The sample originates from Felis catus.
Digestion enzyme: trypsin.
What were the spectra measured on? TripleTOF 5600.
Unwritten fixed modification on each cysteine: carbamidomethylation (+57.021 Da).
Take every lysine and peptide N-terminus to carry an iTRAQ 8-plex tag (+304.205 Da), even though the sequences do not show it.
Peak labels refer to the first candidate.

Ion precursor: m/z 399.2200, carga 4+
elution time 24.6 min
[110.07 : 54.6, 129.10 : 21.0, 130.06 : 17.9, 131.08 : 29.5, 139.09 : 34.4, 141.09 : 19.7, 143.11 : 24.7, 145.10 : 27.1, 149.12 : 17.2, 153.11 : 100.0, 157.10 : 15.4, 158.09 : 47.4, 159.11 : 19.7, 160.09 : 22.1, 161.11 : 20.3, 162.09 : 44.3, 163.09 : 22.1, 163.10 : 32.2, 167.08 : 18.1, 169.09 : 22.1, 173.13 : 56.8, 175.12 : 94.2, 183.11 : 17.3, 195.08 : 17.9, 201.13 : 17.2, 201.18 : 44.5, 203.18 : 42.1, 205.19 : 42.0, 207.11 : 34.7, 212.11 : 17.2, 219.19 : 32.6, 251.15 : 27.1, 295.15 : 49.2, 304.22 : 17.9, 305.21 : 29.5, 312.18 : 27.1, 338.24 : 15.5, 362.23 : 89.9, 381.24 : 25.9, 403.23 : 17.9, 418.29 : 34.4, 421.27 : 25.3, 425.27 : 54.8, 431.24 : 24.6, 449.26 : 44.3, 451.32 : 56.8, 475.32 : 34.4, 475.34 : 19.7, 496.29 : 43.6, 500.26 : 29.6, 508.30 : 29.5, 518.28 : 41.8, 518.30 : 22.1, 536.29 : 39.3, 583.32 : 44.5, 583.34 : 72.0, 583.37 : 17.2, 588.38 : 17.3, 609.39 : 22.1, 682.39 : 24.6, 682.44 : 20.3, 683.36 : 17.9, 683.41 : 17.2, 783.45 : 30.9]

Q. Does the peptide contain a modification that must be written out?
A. No, none to report.

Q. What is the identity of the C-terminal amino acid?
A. R, that is, arginine.

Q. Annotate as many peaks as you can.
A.
mz,ion
175.12,y1
312.18,y2
496.29,y4
583.34,y5
682.39,y6
783.45,y7
362.23,b1
449.26,b2
536.29,b3
683.36,b4
158.09,y1-17
295.15,y2-17
518.28,b3-18
421.27,a2
508.30,a3
110.07,imm(H)
305.21,tag ion

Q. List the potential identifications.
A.
1. GSSFQTVSALHR [0.99]

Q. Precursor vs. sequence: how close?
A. The m/z should be 399.2217 in theory, so the error is -4.3 ppm.

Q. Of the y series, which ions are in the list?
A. y1, y2, y4, y5, y6 and y7.

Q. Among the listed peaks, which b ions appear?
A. b1, b2, b3 and b4.